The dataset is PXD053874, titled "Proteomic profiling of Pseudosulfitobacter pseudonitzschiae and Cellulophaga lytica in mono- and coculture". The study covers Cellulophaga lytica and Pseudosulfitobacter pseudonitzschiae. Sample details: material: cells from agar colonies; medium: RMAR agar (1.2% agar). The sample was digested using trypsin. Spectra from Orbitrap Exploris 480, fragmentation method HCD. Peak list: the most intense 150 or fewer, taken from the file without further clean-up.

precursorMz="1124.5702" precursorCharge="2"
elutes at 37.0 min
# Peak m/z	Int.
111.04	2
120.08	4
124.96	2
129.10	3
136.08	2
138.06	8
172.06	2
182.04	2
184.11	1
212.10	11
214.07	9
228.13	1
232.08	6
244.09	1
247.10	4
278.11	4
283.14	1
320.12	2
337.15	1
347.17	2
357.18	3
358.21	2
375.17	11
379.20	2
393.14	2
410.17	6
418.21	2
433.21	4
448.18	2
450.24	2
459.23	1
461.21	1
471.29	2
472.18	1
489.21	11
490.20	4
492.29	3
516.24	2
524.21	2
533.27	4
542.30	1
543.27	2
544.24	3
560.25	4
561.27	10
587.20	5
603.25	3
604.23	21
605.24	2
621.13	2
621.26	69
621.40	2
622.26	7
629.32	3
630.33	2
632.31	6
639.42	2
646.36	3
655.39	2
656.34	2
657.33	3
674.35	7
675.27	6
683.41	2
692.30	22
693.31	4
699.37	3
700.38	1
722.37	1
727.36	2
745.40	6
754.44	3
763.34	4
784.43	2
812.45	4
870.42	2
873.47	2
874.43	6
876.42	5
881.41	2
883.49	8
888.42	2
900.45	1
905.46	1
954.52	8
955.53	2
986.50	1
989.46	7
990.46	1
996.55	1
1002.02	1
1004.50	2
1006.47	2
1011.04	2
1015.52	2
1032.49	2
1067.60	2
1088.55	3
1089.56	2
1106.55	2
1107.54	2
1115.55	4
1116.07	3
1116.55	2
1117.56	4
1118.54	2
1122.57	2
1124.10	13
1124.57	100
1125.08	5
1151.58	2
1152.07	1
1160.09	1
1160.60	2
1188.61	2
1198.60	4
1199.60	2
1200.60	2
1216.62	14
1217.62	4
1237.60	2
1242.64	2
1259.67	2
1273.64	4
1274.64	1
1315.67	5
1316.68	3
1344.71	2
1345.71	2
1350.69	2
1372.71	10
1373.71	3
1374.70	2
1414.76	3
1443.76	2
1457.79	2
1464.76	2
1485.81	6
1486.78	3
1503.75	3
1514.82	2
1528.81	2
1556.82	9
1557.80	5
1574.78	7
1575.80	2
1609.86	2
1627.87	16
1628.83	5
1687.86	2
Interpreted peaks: imm. F (120.08), imm. Y (136.08), internal-PN-CO (184.11), internal-PN (212.10), internal-DQ (244.09), y(2) (247.10), internal-NY (278.11), internal-APN (283.14), internal-GFD (320.12), internal-DQI (357.18), internal-PNY (375.17), y(3)-NH3 (393.14), y(3) (410.17), b(4) (433.21), internal-GFDQ (448.18), internal-PNYN (489.21), y(4) (524.21), a(5) (533.27), b(5)-NH3 (544.24), b(5) (561.27), y(5)-NH3 (604.23), y(5)-NH3 isotope (605.24), y(5) (621.26), y(5) isotope (622.26), a(6) (646.36), b(6)-H2O (656.34), b(6)-NH3 (657.33), b(6) (674.35), y(6)-NH3 (675.27), y(6) (692.30), y(6) isotope (693.31), b(7) (745.40), y(7) (763.34), b(8) (874.43), y(8) (876.42), b(9) (989.46), b(9) isotope (990.46), a(10) (1089.56), prec-H2O++ (1115.55), prec-NH3++ (1116.07), b(10) (1117.56), prec++ (1124.57), prec++ isotope (1125.08), b(11)-H2O (1198.60), b(11)-H2O isotope (1199.60), b(11)-H2O 2nd isotope (1200.60), b(11) (1216.62), b(11) isotope (1217.62), y(12)-NH3 (1242.64), y(12) (1259.67), b(12) (1273.64), b(12) isotope (1274.64), a(13) (1344.71), a(13) isotope (1345.71), b(13) (1372.71), b(13) isotope (1373.71), b(14) (1485.81), y(14) (1503.75), b(15) (1556.82), y(15) (1574.78), y(15) isotope (1575.80), b(16)-H2O (1609.86), b(16) (1627.87), y(16) (1687.86)
Possible identities:
1. IGFDQIAEDKVGVLAAPNYNN | 0.99
Monoisotopic mass: 2247.1172 Da | Precursor error: +3.9 ppm | Explained intensity: 68% | Bond coverage: 16 of 20 | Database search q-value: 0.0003 | Neutral mass: 2247.126 Da | Residues whose order the peaks leave open: I1-D4